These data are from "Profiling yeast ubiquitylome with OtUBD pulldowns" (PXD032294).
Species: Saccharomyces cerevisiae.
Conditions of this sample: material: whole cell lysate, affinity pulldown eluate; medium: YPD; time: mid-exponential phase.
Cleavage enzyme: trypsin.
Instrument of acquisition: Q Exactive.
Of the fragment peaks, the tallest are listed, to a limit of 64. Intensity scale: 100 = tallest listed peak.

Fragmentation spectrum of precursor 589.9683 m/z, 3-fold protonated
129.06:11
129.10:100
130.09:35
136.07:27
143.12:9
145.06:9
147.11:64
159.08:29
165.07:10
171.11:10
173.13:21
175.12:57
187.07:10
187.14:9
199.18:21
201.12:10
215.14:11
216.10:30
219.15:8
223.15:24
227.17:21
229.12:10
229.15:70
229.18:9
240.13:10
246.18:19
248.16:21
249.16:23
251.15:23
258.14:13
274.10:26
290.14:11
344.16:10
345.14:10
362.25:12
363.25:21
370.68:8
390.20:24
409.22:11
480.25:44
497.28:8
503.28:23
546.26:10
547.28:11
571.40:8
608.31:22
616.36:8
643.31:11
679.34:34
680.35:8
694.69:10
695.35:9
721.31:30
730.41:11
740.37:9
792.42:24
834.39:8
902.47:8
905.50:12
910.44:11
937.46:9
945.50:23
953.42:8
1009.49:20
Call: HISAAQSQSQNLINEK
Reliability: high
PTMs: none; Chemical formula: C73H122N24O27; Calculated monoisotopic mass: 1766.8911 Da; Mass error: -4.6 ppm; Intensity explained: 37%; Bonds covered: 12 of 15; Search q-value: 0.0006; Protein's organism: Saccharomyces cerevisiae; Measured neutral mass: 1766.883 Da; Residues whose order the peaks leave open: H1-I2, S3-A4, N14-E15
Marked peaks: [(129.10, "y1-H2O"), (130.09, "y1-NH3"), (147.11, "y1"), (223.15, "a2"), (251.15, "b2"), (258.14, "y2-H2O"), (390.20, "y3"), (409.22, "b4"), (480.25, "b5"), (503.28, "y4"), (608.31, "b6"), (616.36, "y5"), (680.35, "y12++"), (695.35, "b7"), (730.41, "y6"), (910.44, "b9"), (945.50, "y8")]
Another precursor seems to contribute: SGELLSGEMKK (2+), giving b2 145.06, b3 274.10, y6 679.34, y7 792.42, y8 905.50